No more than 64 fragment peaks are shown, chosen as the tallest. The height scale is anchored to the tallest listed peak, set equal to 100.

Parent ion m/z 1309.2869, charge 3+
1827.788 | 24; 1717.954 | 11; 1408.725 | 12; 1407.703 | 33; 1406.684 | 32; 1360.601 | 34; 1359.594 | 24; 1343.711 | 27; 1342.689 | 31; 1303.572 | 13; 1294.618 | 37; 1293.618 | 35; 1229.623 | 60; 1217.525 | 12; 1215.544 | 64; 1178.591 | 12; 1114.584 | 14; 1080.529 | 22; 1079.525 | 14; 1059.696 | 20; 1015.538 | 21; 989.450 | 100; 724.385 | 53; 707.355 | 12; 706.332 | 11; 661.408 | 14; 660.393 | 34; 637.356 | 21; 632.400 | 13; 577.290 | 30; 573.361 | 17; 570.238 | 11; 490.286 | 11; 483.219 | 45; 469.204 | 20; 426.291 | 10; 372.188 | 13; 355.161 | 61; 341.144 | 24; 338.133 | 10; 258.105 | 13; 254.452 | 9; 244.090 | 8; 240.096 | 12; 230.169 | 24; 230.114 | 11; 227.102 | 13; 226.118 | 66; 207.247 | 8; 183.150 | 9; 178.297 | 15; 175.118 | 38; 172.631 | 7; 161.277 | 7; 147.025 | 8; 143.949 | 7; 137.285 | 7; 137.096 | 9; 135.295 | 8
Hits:
1. (+229.16)-M(+15.99)LFSPEEVDLPQEQPLPDQQGSPEPGEESLSDR | 90%
Modifications: a TMT 6/10/11-plex tag on the N-terminus and oxidation on M1
Precursor error: -0.6 ppm
Matched intensity: 61%
Cleavages seen: 13 of 32
Organism: Mus musculus
Observed mass: 3924.839 Da
Residues the ladder does not order: M1-L2, P5-E7, L10-L16, P17-Q20, G21-S22, P23-E24, P25-E27, S29-D32
Matched peaks: 175.12 y1; 230.17 intact tag; 341.14 int PDQ; 355.16 int PQE; 426.29 b2-CH4SO; 469.20 int PDQQ; 483.22 int PQEQ; 490.29 b2; 570.24 int PEEVD; 573.36 b3-CH4SO; 577.29 y5; 637.36 b3; 660.39 b4-CH4SO; 706.33 y6; 724.39 b4; 989.45 y9; 1079.53 b7; 1178.59 b8; 1215.54 y11; 1229.62 b9-CH4SO; 1293.62 b9; 1294.62 b9 iso1; 1359.59 y13; 1360.60 y13 iso1; 1827.79 y17

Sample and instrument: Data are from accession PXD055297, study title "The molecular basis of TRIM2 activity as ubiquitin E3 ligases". Species listed for the study: Homo sapiens and Mus musculus. The peptides result from digestion with trypsin. Precursor fragmentation: HCD.